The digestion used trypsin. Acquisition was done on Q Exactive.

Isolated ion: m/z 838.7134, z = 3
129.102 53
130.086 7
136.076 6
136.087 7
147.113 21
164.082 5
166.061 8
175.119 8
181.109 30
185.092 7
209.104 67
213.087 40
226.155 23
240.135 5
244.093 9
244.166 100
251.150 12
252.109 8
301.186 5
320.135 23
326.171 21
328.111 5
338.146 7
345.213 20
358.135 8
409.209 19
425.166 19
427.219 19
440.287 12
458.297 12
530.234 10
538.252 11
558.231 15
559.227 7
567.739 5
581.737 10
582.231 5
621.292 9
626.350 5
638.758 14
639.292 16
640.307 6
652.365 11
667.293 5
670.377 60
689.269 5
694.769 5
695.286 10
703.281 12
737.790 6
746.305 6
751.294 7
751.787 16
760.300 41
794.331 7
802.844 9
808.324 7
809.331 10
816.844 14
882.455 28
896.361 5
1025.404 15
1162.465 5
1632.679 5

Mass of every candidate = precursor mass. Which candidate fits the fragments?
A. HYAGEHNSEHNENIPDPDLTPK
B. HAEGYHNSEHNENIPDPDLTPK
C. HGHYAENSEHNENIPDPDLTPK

The peptide is HAEGYHNSEHNENIPDPDLTPK (B).

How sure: 99%
Explained peaks: 147.113 (y1), 244.166 (y2), 345.213 (y3), 458.297 (y4), 670.377 (y6), 882.455 (y8), 209.104 (b2), 338.146 (b3), 558.231 (b5), 695.286 (b6), 809.331 (b7), 896.361 (b8), 1025.404 (b9), 1162.465 (b10), 581.737 (b10^2+), 638.758 (b11^2+), 703.281 (b12^2+), 760.300 (b13^2+), 1632.679 (b14), 816.844 (b14^2+), 129.102 (y1-H2O), 130.086 (y1-NH3), 226.155 (y2-H2O), 440.287 (y4-H2O), 652.365 (y6-H2O), 320.135 (b3-H2O), 694.769 (b12-NH3^2+), 751.294 (b13-H2O^2+), 751.787 (b13-NH3^2+), 808.324 (b14-NH3^2+), 181.109 (a2), 530.234 (a5), 667.293 (a6), 185.092 (internal PD-CO), 213.087 (internal PD), 244.093 (internal NE), 252.109 (internal HN), 326.171 (internal IPD), 358.135 (internal NEN), 425.166 (internal PDPD), 427.219 (internal PDLT), 538.252 (internal PDPDL), 136.076 (imm(Y))